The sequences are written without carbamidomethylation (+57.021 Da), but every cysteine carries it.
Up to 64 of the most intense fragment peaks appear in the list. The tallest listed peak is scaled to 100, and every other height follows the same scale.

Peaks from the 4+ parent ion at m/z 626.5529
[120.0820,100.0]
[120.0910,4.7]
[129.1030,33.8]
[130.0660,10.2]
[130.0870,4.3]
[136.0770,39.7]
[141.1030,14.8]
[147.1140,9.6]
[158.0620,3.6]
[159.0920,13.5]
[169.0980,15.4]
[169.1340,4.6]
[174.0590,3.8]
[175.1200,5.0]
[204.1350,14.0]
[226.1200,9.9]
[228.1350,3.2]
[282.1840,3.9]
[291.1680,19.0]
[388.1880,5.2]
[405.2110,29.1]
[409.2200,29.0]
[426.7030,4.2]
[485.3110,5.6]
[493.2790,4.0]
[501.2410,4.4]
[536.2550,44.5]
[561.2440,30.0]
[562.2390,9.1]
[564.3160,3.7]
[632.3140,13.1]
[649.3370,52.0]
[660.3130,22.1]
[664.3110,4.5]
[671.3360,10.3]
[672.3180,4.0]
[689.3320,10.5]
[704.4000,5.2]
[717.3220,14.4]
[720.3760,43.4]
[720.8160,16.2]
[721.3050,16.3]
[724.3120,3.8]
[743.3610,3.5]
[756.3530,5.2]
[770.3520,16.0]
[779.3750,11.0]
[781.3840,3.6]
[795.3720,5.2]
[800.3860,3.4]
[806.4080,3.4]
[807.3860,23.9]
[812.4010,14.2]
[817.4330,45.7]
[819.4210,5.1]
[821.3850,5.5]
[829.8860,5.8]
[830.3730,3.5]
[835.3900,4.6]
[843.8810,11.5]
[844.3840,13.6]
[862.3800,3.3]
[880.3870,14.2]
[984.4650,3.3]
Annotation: 120.0820 [immonium F], 129.1030 [y1-H2O+], 130.0870 [y1-NH3+], 136.0770 [immonium Y], 141.1030 [PA-CO internal], 147.1140 [y1+], 159.0920 [immonium W], 169.0980 [PA internal], 204.1350 [y2+], 282.1840 [PAL internal], 291.1680 [y3+], 388.1880 [y4-NH3+], 405.2110 [y4+], 409.2200 [y8++], 536.2550 [y5+], 561.2440 [PPGHGD internal], 632.3140 [y6-NH3+], 649.3370 [y6+], 689.3320 [a6+], 717.3220 [b6+], 720.3760 [y7+], 720.8160 [b13++], 770.3520 [b14++], 812.4010 [y16++], 817.4330 [y8+], 843.8810 [b15++], 844.3840 [b15++ isotope], 862.3800 [b7-H2O+], 880.3870 [b7+], 984.4650 [b18++]
Candidate sequences:
1. TDKEGWYPPGHGDVFPALMNSGK [99%]
Modifications: none; Monoisotopic mass: 2502.1638 Da; Precursor error: +7.5 ppm; Share of listed intensity explained: 75%; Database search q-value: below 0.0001; Neutral mass: 2502.182 Da; Order not shown by the fragments: T1-W6, P8-D13

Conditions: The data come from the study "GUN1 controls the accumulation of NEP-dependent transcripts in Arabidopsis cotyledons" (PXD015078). The sample is from Arabidopsis thaliana. Sample details: strain: Col-0; genotype: wild type; material: seedlings (cotyledons); treatment: lincomycin; time: 6 days after sowing; extract: soluble protein fraction. The proteins had been digested by trypsin. Tandem mass spectra were obtained on Q Exactive.